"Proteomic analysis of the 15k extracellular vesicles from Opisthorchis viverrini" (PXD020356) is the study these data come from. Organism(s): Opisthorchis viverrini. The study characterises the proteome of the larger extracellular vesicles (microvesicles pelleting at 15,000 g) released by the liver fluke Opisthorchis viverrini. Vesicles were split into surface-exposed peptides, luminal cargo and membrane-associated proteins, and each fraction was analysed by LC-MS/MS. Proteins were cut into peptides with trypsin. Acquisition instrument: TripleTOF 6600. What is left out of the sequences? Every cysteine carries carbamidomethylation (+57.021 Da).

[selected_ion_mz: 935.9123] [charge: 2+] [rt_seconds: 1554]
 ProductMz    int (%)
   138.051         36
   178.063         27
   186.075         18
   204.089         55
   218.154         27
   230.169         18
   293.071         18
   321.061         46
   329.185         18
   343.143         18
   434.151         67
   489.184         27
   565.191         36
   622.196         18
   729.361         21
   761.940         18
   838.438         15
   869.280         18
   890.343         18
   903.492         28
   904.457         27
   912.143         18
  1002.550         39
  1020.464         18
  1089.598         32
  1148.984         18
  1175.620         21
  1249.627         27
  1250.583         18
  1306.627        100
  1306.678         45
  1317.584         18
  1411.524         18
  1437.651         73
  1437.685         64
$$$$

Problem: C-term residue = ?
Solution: The residue is lysine (K).

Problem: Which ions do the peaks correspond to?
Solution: [(218.154, "y2 +AK"), (903.492, "y8"), (1002.550, "y9 +V"), (1089.598, "y10 +S"), (1249.627, "y11 +C"), (1306.627, "y12 +G"), (1437.685, "y13 +M"), (434.151, "b3 +CCL"), (565.191, "b4 +M"), (869.280, "b7 +GCS"), (1411.524, "b12"), (329.185, "y3-H2O"), (293.071, "a2")]

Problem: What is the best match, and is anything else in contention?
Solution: CCLMGCSVDSQIIEAK 0.99

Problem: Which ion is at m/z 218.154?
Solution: The peak at m/z 218.154 belongs to y2, i.e. the last 2 residues (AK), charge 1+.

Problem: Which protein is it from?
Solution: Calpain family cysteine protease (T265_14214, A0A074ZHY8), residues 287 to 302 (other genes whose proteins hold it: 1).

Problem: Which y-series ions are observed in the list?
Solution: y2, y8, y9, y10, y11, y12 and y13.